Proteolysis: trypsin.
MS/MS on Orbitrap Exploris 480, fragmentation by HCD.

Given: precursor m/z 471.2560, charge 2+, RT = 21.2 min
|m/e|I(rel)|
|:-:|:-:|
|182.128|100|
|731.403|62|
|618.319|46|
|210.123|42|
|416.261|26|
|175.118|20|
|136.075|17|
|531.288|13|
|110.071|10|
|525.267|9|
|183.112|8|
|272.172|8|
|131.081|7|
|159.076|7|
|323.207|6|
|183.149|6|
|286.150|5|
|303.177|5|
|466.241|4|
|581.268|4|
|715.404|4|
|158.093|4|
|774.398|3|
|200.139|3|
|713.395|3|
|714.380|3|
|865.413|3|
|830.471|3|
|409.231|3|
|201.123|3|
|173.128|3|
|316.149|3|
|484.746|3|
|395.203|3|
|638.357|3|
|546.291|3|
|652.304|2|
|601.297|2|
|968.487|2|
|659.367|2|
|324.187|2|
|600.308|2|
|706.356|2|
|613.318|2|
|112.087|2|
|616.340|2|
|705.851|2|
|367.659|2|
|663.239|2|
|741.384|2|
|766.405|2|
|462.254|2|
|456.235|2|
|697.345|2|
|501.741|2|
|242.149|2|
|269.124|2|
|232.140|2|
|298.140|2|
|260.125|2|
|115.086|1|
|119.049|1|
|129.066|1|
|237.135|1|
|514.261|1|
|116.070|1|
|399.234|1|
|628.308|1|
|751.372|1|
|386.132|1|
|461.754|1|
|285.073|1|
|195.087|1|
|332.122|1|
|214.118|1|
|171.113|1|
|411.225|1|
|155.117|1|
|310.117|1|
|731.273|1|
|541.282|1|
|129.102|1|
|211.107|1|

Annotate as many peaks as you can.
y1 +R 175.118 | y2 +Q 303.177 | y3 +L 416.261 | y4 +D 531.288 | y5 +S 618.319 | y6 +L 731.403 | y7 +V 830.471 | b2 +(-17.03)-QV 211.107 | b3 +L 324.187 | b4 +S 411.225 | y1-NH3 158.093 | y2-NH3 286.150 | y3-NH3 399.234 | y4-NH3 514.261 | y5-H2O 600.308 | y5-NH3 601.297 | y6-H2O 713.395 | y6-NH3 714.380 | a2 183.112 | precursor-H2O++ 462.254 | internal LS-CO 173.128 | internal LS 201.123 | internal LQ 242.149 | internal LSD-H2O 298.140 | internal LSD 316.149 | imm(R-NH3) 112.087

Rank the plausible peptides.
(-17.03)-QVLSDLQR
Estimated probability: 0.99
Close rivals: none

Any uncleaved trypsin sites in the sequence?
No site was missed.

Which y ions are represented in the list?
y1, y2, y3, y4, y5, y6 and y7.